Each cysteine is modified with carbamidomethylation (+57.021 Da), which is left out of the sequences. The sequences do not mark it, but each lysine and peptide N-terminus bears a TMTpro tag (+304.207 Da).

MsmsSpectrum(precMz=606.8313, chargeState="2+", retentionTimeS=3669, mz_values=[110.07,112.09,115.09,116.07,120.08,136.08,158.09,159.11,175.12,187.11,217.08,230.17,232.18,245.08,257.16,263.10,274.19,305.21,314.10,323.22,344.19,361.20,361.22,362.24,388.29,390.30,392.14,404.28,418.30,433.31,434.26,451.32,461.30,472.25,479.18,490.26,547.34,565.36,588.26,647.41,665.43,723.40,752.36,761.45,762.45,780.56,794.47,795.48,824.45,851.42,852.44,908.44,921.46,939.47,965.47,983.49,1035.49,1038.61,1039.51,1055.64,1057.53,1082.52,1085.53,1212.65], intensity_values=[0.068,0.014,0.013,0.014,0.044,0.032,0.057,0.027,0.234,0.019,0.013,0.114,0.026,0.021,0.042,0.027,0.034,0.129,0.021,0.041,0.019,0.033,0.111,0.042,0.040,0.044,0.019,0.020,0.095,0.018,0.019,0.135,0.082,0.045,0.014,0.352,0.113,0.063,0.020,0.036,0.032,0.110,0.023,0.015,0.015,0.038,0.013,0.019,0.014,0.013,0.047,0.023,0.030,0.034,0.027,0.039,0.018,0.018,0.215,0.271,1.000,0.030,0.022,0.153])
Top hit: GVFDESVR
Estimated confidence: confident
Molecular formula: C47[13C]7H86N12[15N]2O17 | Monoisotopic mass: 1211.6471 Da | Precursor mass error: +0.8 ppm | Bond coverage: 6 of 7 | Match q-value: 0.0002 | Source protein: Integrator complex subunit 5 (Ints5, Q8CHT3) | Neutral mass: 1211.648 Da
Fragment assignments:
490.26  y4
175.12  y1
1212.65  precursor
305.21  intact tag
361.22  y3
723.40  b4
461.30  b2
158.09  y1-17
852.44  b5
472.25  y4-18
120.08  F immonium
257.16  y2-17
362.24  b1
939.47  b6
274.19  y2
921.46  b6-18
752.36  y6
588.26  y5-17
392.14  int(FDE)
344.19  y3-17
433.31  a2
479.18  int(FDES)
824.45  a5
112.09  R-17 immonium
851.42  y7

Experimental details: Sample from Mus musculus. Conditions of this sample: material: chondrocytes; extract: total protein (unenriched); fraction: 09. Peptides were generated by digestion with trypsin. The measurements were made on Orbitrap Fusion Lumos.